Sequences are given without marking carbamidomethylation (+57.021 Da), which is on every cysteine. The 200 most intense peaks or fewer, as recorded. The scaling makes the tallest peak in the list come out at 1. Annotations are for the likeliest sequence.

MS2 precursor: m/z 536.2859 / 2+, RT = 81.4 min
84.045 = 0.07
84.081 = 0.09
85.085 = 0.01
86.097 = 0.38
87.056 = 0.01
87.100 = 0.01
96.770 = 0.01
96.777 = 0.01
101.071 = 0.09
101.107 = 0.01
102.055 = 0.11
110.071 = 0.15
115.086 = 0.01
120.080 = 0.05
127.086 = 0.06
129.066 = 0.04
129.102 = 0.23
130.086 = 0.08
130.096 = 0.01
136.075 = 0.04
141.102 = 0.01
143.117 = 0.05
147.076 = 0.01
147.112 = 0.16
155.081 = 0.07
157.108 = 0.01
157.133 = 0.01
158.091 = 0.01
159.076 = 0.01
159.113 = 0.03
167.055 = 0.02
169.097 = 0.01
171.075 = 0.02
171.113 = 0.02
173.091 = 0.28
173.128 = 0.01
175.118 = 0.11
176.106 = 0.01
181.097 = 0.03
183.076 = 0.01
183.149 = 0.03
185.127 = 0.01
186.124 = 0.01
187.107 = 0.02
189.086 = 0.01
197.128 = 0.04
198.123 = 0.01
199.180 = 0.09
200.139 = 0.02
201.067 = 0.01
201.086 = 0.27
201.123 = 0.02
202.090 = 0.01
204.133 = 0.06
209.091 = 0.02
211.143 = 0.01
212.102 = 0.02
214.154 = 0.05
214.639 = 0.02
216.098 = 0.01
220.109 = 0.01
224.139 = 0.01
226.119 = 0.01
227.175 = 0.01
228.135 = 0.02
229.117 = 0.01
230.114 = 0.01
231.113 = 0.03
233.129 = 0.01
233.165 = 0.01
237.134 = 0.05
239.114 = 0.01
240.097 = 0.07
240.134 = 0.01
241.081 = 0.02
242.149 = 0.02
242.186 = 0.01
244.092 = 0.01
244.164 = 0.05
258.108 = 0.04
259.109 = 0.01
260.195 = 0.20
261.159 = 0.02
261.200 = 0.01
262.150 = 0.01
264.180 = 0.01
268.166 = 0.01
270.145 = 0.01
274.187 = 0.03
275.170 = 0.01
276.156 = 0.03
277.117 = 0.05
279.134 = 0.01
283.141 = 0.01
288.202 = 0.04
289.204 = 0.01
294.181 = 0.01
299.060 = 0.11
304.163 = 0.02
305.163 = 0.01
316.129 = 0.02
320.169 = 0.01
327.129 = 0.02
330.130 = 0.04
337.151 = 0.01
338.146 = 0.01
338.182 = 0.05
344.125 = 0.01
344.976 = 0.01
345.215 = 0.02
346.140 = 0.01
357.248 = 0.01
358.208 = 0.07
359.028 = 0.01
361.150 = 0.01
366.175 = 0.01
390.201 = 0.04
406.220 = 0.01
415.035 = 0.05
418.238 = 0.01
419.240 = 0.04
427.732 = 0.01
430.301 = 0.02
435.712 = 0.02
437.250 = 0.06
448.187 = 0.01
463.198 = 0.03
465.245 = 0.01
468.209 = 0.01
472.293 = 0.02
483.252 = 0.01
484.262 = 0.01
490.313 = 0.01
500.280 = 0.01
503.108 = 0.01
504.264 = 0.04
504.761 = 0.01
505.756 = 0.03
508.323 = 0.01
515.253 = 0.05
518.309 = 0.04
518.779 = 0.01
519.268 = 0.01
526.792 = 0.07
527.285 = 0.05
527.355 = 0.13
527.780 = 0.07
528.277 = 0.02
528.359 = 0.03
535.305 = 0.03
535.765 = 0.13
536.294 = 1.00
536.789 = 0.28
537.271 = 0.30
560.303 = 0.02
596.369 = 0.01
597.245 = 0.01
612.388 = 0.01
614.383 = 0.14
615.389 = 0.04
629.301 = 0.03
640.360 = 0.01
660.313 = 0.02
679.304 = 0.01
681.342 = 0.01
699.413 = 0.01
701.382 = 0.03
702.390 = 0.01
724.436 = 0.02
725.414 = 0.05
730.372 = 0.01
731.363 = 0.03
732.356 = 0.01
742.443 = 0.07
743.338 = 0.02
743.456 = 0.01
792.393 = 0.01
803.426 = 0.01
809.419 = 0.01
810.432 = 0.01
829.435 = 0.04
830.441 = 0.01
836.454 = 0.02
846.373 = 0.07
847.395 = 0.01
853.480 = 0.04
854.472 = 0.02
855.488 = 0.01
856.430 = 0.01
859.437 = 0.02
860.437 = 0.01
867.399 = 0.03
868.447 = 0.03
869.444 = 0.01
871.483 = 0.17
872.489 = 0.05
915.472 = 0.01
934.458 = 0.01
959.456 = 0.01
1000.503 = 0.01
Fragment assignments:
mz,ion
147.112,y1 +K
260.195,y2 +I
430.301,y4 +GI
527.355,y5 +P
264.180,y5++
614.383,y6 +S
742.443,y7 +Q
871.483,y8 +E
201.086,b2 +AE
330.130,b3 +E
129.102,y1-H2O
130.086,y1-NH3
242.186,y2-H2O
596.369,y6-H2O
724.436,y7-H2O
725.414,y7-NH3
853.480,y8-H2O
427.732,y8-NH3++
183.076,b2-H2O
173.091,a2
527.285,prec-H2O++
268.166,PGI internal
84.045,imm(E-H2O)
84.081,imm(K-NH3)
86.097,imm(L/I)
101.071,imm(Q)
101.107,imm(K)
102.055,imm(E)
85.085,imm(K-NH3) isotope
87.100,imm(L/I) isotope
202.090,b2 isotope
261.200,y2 isotope
528.359,y5 isotope
615.389,y6 isotope
872.489,y8 isotope
Best match: AEEQSPGIIK
Certainty: 99%
Monoisotopic mass: 1070.5608 Da
Precursor error: -3.3 ppm
Bonds covered: 7 of 9
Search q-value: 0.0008
Precursor neutral mass: 1070.557 Da

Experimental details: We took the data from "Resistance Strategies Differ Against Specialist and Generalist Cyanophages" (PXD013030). Proteolysis was carried out with trypsin. Spectra from Q Exactive, fragmentation method HCD.